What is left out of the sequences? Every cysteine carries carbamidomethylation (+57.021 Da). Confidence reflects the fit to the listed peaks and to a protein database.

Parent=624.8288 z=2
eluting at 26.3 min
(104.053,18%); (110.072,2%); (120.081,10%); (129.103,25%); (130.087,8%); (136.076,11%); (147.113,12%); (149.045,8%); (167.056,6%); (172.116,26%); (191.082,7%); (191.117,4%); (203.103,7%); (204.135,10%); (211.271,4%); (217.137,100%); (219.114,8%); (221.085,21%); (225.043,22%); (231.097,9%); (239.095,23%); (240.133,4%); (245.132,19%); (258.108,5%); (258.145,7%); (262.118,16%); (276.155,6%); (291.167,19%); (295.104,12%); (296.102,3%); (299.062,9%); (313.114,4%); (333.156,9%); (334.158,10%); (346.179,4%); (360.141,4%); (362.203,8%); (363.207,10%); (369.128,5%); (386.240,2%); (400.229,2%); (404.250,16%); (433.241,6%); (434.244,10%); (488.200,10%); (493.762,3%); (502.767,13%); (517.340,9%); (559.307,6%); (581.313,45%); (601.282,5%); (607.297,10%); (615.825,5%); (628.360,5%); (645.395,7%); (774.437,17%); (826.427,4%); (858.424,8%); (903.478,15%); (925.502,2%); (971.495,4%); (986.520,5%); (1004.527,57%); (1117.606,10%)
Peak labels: 147.113 y(1), 276.155 y(2), 404.250 y(3), 517.340 y(4), 645.395 y(5), 774.437 y(6), 903.478 y(7), 1004.527 y(8), 502.767 y(8)^2, 1117.606 y(9), 559.307 y(9)^2, 245.132 b(2), 346.179 b(3), 129.103 y(1)-H2O, 130.087 y(1)-NH3, 258.145 y(2)-H2O, 386.240 y(3)-H2O, 628.360 y(5)-NH3, 986.520 y(8)-H2O, 493.762 y(8)-H2O^2, 217.137 a(2), 615.825 parent-H2O^2, 203.103 int TE-CO, 231.097 int TE, 258.108 int EQ, 360.141 int TEE, 488.200 int TEEQ, 104.053 imm M
Likeliest peptide: MLTEEQIKEK
Confidence in the match: high
Also possible: none
Modified residues: none | Molecular formula: C53H93N13O19S | Calculated monoisotopic mass: 1247.6431 Da | Error: -0.1 ppm | Source protein: Hypoxanthine phosphoribosyltransferase (hpt, Q183C4) | Protein positions: 8-17 | Measured neutral mass: 1247.643 Da | Order taken from the database: none

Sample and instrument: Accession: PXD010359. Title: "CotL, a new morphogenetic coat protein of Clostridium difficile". Species: Clostridioides difficile 630. The sample: strain: 630; material: spores; extract: total spore proteins, urea 8 M. The proteins had been digested by trypsin. Measured on Q Exactive HF (HCD).